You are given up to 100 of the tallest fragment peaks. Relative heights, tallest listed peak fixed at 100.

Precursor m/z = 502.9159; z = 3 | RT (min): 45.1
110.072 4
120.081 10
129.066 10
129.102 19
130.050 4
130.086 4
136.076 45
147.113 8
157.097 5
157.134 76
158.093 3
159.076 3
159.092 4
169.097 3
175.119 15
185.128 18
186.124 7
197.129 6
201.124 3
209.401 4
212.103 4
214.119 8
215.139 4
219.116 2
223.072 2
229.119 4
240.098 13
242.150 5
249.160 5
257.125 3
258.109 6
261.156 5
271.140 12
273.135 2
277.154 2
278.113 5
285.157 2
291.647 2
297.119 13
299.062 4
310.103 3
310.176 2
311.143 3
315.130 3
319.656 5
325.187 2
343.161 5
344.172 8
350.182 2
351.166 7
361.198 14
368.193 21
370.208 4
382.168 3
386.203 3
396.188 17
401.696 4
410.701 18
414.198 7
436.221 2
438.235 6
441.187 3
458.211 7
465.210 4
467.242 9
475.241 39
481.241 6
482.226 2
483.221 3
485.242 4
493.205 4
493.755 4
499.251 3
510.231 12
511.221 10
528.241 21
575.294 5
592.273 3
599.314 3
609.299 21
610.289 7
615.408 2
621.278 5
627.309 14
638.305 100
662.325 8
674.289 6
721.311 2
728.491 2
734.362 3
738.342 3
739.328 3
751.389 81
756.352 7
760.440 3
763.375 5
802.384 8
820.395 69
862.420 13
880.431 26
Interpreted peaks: y1 +R (175.119), y2 +W (361.198), y3 +N (475.241), y4 +Y (638.305), y4^2 (319.656), y5 +I (751.389), y6 +E (880.431), b2 +EQ (258.109), b3 +G (315.130), b4 +V (414.198), b5 +N (528.241), b6 +V (627.309), b7 +E (756.352), y1-17 (158.093), y2-17 (344.172), y3-17 (458.211), y4-17 (621.278), y4-17^2 (311.143), y5-17 (734.362), y6-18 (862.420), b2-18 (240.098), b3-18 (297.119), b4-18 (396.188), b5-18 (510.231), b6-18 (609.299), b6-17 (610.289), b7-18 (738.342), b7-17 (739.328), a4 (386.203), a6 (599.314), internal GV-28 (129.102), internal GV (157.097), internal VN-28 (186.124), internal VE-28 (201.124), internal VN (214.119), internal VE (229.119), internal IY-28 (249.160), internal GVN (271.140), internal IY (277.154), internal YN (278.113), internal QGV (285.157), internal NVE (343.161), internal GVNV (370.208), imm(Y) (136.076), imm(W) (159.092)
Peptide call: EQGVNVEIYNWR
Confidence in the match: secure, 99%
Theoretical neutral mass: 1505.7263 Da
Share of listed intensity explained: 59%
Bond coverage: 10 of 11
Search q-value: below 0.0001
Species: Cupriavidus necator
Observed mass: 1505.726 Da

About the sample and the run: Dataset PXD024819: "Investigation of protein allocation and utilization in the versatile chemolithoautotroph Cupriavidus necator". Organism: Cupriavidus necator H16. Peptides were produced with trypsin as the protease. Mass spectrometer Q Exactive HF, fragmentation HCD.